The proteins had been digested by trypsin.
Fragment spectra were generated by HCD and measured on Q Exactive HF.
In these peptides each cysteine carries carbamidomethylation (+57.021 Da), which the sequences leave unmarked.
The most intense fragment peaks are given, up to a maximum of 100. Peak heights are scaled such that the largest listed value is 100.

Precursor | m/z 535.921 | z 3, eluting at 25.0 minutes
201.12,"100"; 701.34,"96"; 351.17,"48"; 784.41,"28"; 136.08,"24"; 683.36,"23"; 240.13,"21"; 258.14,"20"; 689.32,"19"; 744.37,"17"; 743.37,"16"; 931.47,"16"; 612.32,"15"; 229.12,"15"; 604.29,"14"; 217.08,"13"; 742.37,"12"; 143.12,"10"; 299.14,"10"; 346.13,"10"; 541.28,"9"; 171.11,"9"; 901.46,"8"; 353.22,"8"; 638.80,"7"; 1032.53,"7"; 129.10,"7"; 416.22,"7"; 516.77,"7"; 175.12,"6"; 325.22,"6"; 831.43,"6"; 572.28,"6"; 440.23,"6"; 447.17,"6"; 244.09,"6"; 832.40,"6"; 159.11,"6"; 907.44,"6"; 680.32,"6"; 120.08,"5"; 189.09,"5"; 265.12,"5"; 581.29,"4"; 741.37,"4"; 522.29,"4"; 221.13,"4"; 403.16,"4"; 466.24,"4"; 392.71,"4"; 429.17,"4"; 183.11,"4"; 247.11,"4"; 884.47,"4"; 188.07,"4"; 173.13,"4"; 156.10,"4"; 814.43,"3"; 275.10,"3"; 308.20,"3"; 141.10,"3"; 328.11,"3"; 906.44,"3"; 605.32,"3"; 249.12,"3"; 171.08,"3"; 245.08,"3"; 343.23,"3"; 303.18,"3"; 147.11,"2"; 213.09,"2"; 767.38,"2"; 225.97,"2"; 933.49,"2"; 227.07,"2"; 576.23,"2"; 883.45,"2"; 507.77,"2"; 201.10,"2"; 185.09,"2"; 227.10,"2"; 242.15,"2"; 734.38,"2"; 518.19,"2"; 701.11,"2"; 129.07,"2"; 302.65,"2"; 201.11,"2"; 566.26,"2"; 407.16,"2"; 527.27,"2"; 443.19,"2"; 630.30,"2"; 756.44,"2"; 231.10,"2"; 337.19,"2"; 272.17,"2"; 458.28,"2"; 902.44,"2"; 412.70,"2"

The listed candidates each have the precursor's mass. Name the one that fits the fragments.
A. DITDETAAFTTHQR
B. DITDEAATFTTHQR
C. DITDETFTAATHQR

Answer: C
b and y ions that find a matching peak: 12 for A, 10 for B and 16 for C.

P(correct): 99%
Fragment matches:
mz,ion
120.08,imm(F)
175.12,y1
201.12,a2
229.12,b2
303.18,y2
328.11,TDE-H2O internal
346.13,TDE internal
392.71,y7^2
440.23,y3
447.17,TDET internal
466.24,y8^2
507.77,y9-H2O^2
516.77,y9^2
541.28,y4
572.28,y10-H2O^2
581.29,y10^2
612.32,y5
638.80,y11^2
680.32,y12-H2O^2
683.36,y6
689.32,y12^2
767.38,y7-NH3
784.41,y7
931.47,y8
1032.53,y9
Further peaks fit a co-eluting peptide: GLSLPPACTR [z=2] - b2 171.11, b3 258.14, y5 604.29, y6 701.34, y7 814.43, y8 901.46